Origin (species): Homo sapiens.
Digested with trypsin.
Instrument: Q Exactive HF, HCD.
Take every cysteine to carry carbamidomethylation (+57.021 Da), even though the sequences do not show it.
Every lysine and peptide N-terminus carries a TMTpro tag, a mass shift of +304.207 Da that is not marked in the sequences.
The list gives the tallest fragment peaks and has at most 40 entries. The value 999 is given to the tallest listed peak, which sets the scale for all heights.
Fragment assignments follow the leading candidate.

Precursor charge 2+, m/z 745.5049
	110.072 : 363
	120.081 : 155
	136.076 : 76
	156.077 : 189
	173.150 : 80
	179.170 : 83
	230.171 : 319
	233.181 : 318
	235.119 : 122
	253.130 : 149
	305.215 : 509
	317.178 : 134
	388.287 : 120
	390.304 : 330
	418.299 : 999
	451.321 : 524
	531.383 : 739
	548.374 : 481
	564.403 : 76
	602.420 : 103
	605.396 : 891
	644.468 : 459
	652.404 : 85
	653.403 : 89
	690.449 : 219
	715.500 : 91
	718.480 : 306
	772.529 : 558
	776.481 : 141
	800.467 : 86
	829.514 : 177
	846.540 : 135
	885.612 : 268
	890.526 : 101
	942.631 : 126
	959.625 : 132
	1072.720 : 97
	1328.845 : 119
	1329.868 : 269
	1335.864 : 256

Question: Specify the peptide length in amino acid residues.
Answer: Number of residues: 8.

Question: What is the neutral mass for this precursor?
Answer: (m/z − 1.00728) × 2 = 1488.995 Da.

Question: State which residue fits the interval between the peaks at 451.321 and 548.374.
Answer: Observed difference: 97.053. Matching residue: proline (P). Residue mass: 97.053.

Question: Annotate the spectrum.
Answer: 451.321 y1 | 548.374 y2 | 605.396 y3 | 718.480 y4 | 846.540 y5 | 959.625 y6 | 418.299 b1 | 531.383 b2 | 644.468 b3 | 772.529 b4 | 885.612 b5 | 942.631 b6 | 829.514 y5-NH3 | 390.304 a1 | 305.215 whole tag

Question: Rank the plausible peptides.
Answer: LLIQIGPK [99%]